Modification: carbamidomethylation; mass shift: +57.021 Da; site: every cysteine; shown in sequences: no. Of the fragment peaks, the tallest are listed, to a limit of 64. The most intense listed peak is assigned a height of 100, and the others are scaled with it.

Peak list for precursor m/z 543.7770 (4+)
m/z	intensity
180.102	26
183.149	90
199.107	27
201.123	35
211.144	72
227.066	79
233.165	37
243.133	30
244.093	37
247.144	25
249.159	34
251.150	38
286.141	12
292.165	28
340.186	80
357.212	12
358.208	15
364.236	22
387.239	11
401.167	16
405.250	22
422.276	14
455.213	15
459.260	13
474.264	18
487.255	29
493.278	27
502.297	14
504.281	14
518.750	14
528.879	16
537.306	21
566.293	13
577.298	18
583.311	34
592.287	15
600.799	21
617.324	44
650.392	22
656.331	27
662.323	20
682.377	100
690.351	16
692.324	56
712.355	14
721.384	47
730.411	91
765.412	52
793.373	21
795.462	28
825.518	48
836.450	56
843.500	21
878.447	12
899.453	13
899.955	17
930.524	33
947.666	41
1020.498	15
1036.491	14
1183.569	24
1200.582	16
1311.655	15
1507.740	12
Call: KYLGDDTKDFKPLEFLEN
Conf.: confident
Could also be: none in contention
Elemental formula: C100H150N22O32
Theoretical neutral mass: 2171.0787 Da
Error: +0.1 ppm
Intensity explained: 17%
Residues the ladder does not order: K1-Y2, G4-D5, K8-D9, P12-F15, L16-N18
Assignments:
- b2 +KY, 292.165
- b3 +L, 405.250
- b5 +GD, 577.298
- b6 +D, 692.324
- b7 +T, 793.373
- b9 +KD, 1036.491
- b9^2, 518.750
- b10 +F, 1183.569
- b10^2, 592.287
- b11 +K, 1311.655
- b11^2, 656.331
- b15^2, 899.453
- y2-H2O, 244.093
- b3-H2O, 387.239
- b15^2+i, 899.955

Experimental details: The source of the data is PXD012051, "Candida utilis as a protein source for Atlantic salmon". Taxonomy: Salmo salar. Conditions of this sample: material: blood plasma. Digestion was done with trypsin. Acquired on Q Exactive.